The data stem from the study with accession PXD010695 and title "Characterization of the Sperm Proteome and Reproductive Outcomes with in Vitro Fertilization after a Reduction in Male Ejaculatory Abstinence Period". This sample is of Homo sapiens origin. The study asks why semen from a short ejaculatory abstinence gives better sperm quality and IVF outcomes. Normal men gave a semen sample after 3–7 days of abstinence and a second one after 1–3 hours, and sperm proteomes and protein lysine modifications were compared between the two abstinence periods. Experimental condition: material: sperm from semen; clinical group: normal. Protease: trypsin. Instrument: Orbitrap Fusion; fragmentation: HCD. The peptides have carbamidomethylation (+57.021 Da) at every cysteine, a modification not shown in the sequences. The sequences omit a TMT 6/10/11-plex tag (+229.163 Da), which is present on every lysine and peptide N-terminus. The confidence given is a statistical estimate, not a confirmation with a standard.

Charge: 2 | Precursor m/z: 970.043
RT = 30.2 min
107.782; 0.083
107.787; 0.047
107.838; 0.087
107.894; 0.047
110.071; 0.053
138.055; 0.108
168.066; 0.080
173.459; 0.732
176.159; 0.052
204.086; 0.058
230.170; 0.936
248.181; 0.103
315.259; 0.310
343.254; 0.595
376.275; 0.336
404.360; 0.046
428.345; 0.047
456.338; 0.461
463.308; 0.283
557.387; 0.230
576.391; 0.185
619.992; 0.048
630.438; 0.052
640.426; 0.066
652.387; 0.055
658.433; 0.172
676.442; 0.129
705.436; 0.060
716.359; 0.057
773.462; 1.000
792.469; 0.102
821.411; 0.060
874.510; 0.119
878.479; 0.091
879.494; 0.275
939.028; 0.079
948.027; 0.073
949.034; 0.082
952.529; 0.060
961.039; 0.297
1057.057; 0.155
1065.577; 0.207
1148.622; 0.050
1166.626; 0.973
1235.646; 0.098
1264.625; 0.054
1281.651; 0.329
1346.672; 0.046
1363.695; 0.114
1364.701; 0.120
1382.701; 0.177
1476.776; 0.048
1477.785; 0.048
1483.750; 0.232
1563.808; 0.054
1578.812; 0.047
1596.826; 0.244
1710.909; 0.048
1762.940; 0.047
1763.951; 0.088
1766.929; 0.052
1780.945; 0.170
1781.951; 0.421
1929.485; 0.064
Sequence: ILTTN[+0.9840]TWSSELSK 99%
Elemental formula: C81[13C]8H145N17[15N]2O28
Calculated mass: 1938.0716 Da
Observed mass: 1938.071 Da
Order not shown by the fragments: none
Annotation:
mz,ion
230.170,cleaved tag
315.259,a1
343.254,b1
376.275,y1
428.345,a2
456.338,b2
463.308,y2
557.387,b3
576.391,y3
630.438,a4
640.426,b4-H2O
658.433,b4
705.436,y4
773.462,b5
792.469,y5
874.510,b6
879.494,y6
961.039,precursor-H2O++
1065.577,y7
1148.622,y8-H2O
1166.626,y8
1264.625,y9-NH3
1281.651,y9
1346.672,b10-NH3
1363.695,b10
1364.701,y10-H2O
1382.701,y10
1476.776,b11
1477.785,b11 isotope
1483.750,y11
1563.808,b12
1578.812,y12-H2O
1596.826,y12